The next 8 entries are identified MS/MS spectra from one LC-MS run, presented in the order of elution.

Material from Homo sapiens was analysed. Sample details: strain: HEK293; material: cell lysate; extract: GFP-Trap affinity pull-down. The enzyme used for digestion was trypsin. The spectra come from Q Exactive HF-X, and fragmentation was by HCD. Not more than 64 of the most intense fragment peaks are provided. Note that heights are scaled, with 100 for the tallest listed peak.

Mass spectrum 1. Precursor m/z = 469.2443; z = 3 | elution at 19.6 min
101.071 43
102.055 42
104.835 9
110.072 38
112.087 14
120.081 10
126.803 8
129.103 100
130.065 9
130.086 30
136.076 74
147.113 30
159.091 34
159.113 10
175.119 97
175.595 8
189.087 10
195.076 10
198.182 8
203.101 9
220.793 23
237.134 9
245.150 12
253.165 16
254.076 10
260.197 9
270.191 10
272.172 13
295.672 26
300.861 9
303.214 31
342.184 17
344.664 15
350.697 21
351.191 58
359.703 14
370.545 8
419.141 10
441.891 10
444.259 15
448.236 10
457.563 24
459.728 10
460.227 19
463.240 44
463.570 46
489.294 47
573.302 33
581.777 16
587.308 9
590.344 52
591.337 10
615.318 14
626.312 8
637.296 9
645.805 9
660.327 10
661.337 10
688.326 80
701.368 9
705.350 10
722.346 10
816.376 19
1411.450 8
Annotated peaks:
101.071: immonium Q
102.055: immonium E
112.087: immonium R-NH3
159.091: immonium W
175.119: y1
245.150: y3++
253.165: b2-NH3
270.191: b2
295.672: y4++
303.214: y2
344.664: b6++
350.697: y5-H2O++
351.191: y5-NH3++
359.703: y5++
419.141: int(SSED)
444.259: b4
463.240: p-H2O+++
463.570: p-NH3+++
489.294: y3
573.302: b5
590.344: y4
660.327: a6
688.326: b6
701.368: y5-NH3
816.376: b7
Shortlist: {"LRSSEDQTWKR": "99%"}
Modified residues: none
Elemental formula: C59H96N20O20
Calculated mass: 1404.7110 Da
Explained intensity: 55%

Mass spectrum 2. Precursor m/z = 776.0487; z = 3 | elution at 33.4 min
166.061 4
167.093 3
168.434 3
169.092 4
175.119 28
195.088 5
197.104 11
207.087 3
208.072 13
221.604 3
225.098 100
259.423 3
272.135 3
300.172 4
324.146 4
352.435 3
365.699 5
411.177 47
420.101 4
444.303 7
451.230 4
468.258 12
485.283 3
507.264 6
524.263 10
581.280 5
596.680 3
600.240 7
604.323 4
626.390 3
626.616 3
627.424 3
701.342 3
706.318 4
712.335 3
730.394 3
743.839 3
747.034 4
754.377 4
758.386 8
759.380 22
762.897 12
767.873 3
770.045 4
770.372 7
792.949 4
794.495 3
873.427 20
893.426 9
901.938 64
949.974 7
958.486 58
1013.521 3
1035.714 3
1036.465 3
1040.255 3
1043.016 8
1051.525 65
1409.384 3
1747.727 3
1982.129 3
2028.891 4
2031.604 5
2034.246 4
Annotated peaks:
175.119: y1
197.104: a2
207.087: b2-H2O
225.098: b2
300.172: int(WL)
324.146: int(HW)
365.699: y6++
411.177: b3
444.303: y3
507.264: y9++
524.263: b4
581.280: b5
730.394: y6
747.034: y19+++
759.380: y13-NH3++
767.873: y13++
770.045: p-H2O+++
770.372: p-NH3+++
873.427: y15++
893.426: y16-NH3++
901.938: y16++
949.974: y17-NH3++
958.486: y17++
1013.521: y9
1043.016: y18-NH3++
1051.525: y18++
Shortlist: {"SHWLGPNYTKEGPEGNDIRR": "90%"}
Modified residues: none
Elemental formula: C101H152N32O32
Calculated mass: 2325.1250 Da
Explained intensity: 75%

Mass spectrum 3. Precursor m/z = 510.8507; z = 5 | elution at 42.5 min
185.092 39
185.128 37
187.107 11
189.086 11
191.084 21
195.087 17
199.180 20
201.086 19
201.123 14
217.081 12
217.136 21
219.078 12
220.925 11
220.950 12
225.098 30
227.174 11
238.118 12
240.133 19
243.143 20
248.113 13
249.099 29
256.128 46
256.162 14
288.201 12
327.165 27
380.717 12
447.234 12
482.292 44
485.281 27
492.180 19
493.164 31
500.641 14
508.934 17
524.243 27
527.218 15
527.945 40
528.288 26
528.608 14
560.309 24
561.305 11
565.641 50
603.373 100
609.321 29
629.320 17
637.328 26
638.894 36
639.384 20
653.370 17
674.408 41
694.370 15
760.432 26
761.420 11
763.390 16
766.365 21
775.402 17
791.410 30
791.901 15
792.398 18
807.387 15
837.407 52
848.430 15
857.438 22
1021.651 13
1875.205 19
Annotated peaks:
189.086: b3-H2O++
248.113: b2-H2O
249.099: b2-NH3
492.180: b4-H2O
493.164: b4-NH3
508.934: y12+++
527.945: y13+++
565.641: y14+++
609.321: y15+++
629.320: y10-NH3++
694.370: y11++
791.410: y13++
Shortlist: {"QHEDQSMIGHLQEELEEKNKK": "90%"}
Modified residues: none
Elemental formula: C106H172N32O39S
Calculated mass: 2549.2180 Da
Explained intensity: 21%

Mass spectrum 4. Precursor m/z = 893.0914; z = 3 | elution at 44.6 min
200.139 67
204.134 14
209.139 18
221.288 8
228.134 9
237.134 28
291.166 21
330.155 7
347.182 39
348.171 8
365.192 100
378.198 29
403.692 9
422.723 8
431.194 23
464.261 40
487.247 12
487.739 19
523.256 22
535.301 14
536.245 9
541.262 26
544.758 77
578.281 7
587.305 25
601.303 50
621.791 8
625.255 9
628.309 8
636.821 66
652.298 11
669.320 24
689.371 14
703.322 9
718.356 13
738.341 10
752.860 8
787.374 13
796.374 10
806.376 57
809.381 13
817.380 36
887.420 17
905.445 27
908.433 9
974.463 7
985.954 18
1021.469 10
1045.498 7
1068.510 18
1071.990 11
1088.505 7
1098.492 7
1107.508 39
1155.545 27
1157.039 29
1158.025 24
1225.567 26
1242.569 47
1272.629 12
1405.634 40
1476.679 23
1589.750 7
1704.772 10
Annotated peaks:
200.139: a2
204.134: y2
209.139: int(HV-CO)
228.134: b2
237.134: int(HV)
291.166: y3
347.182: b3-H2O
348.171: b3-NH3
365.192: b3
378.198: y4
403.692: y7++
422.723: b8++
464.261: b4
487.247: b9++
523.256: y5-H2O
535.301: b5
536.245: b10-NH3++
541.262: y5
544.758: b10++
578.281: y10++
601.303: b11++
621.791: y11++
628.309: b12-NH3++
636.821: b12++
652.298: y6-NH3
669.320: y6
689.371: b7-H2O
703.322: y12++
718.356: b13++
752.860: b14-H2O++
796.374: b15-H2O++
806.376: y7
817.380: y22+++
887.420: p-NH3+++
905.445: y8
985.954: y17++
1021.469: y18++
1068.510: y9
1071.990: y19++
1088.505: b10
1098.492: y20-H2O++
1107.508: y20++
1155.545: y10
1157.039: y21++
1225.567: y22++
1242.569: y11
1272.629: b12
1405.634: y12
1476.679: y13
1589.750: y14
1704.772: y15
Shortlist: {"NIHVATAHEDLAYSSYVHQYSSGK": "99%"}
Modified residues: none
Elemental formula: C118H173N33O39
Calculated mass: 2676.2568 Da
Explained intensity: 88%

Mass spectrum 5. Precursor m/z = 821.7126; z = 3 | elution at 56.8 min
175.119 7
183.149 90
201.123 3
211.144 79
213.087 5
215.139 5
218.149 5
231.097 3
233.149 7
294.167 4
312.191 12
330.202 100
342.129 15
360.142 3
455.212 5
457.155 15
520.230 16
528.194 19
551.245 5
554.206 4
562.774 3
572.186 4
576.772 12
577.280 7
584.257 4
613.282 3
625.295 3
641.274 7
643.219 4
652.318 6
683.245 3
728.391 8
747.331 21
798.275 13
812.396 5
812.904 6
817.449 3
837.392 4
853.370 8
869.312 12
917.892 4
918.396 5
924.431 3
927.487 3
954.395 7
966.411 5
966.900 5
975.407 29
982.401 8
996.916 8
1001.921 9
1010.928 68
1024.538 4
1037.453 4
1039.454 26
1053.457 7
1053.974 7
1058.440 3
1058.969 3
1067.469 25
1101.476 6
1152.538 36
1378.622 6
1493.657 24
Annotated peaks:
183.149: int(LP-CO)
211.144: int(LP)
213.087: int(DP)
215.139: y2-H2O
233.149: y2
294.167: b2
312.191: y3-H2O
330.202: y3
342.129: int(PED)
455.212: int(DLPE)
457.155: int(EDPD)
520.230: b11++
528.194: int(PDEDA)
554.206: int(PEDPD)
576.772: b12++
625.295: b13++
641.274: int(PDEDAI)
652.318: b6
683.245: int(PEDPDE)
747.331: b15++
837.392: b9
853.370: b17++
917.892: b18++
918.396: b18++ M+1
924.431: b10
966.411: b19-H2O++
966.900: b19-NH3++
975.407: b19++
1001.921: b20-H2O++
1010.928: b20++
1039.454: b11
1067.469: b21++
1152.538: b12
1378.622: b14
1493.657: b15
Shortlist: {"HRATGEGGASDLPEDPDEDAIPIT": "99%"}
Modified residues: none
Elemental formula: C102H159N29O42
Calculated mass: 2462.1197 Da
Explained intensity: 81%

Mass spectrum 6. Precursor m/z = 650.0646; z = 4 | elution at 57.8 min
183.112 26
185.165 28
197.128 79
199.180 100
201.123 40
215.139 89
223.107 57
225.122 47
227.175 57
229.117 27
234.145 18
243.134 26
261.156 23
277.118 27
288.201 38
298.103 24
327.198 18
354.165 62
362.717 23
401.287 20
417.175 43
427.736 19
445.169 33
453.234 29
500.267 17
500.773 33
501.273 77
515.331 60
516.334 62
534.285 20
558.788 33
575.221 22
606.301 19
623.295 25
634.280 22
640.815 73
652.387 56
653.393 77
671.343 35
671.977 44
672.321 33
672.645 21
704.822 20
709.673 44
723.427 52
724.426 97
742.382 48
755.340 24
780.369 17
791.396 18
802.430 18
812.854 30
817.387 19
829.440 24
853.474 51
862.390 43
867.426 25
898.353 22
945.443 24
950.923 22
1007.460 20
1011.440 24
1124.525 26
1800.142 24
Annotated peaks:
215.139: a2
225.122: b2-H2O
234.145: y2
243.134: b2
354.165: b3-H2O
453.234: b4-H2O
534.285: y5
634.280: y17+++
671.343: y6
671.977: y18+++
704.822: y13++
709.673: y19+++
742.382: y7
817.387: y15-NH3++
950.923: y17++
1007.460: y18++
Shortlist: {"ELEVLLM[Oxidation]CNKSYCAEIAHNVSSK": "90%"}
Modified residues: oxidation on M7
Elemental formula: C110H181N29O37S3
Calculated mass: 2596.2335 Da
Explained intensity: 24%

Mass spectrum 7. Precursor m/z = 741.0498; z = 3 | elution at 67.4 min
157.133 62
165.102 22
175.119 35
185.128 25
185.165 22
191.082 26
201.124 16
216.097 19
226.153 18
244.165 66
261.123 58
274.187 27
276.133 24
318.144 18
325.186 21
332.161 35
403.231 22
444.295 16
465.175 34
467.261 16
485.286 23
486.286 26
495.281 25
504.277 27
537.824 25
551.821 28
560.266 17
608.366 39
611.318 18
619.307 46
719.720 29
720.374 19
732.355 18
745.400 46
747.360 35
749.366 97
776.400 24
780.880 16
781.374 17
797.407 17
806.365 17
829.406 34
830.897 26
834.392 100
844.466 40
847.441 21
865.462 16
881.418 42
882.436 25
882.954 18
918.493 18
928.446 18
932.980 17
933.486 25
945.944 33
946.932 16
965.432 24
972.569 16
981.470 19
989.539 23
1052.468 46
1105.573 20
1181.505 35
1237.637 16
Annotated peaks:
157.133: a2
175.119: y1
185.128: b2
444.295: y4
719.720: p-CH4SO+++
720.374: y12-H2O++
745.400: y6
747.360: b6-NH3
844.466: y7
972.569: y8
Shortlist: {"AIFRM[Oxidation]EDEQLKVWDVIGR": "90%"}
Modified residues: oxidation on M5
Elemental formula: C99H157N27O29S
Calculated mass: 2220.1361 Da
Explained intensity: 18%

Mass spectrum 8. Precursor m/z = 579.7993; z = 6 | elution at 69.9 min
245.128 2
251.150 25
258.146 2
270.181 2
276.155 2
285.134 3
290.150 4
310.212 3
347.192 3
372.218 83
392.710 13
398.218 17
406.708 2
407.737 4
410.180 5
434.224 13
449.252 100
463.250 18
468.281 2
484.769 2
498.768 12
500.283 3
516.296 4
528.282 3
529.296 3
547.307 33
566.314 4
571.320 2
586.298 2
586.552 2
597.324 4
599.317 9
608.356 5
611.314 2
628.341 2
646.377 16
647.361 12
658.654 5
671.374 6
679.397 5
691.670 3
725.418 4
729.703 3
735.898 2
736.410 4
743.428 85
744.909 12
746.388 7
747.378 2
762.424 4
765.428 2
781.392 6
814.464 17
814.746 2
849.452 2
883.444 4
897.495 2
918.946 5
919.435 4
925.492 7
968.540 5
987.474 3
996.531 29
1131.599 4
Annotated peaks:
290.150: y2
611.314: b6-NH3
628.341: b6
658.654: y17+++
691.670: y18+++
747.378: y12++
765.428: y6
781.392: y21+++
918.946: y16++
987.474: y17++
Shortlist: {"VALTENYELVGVIVHSGQAHAGHYYSFIKDR": "90%"}
Modified residues: none
Elemental formula: C158H237N43O46
Calculated mass: 3472.7528 Da
Explained intensity: 5%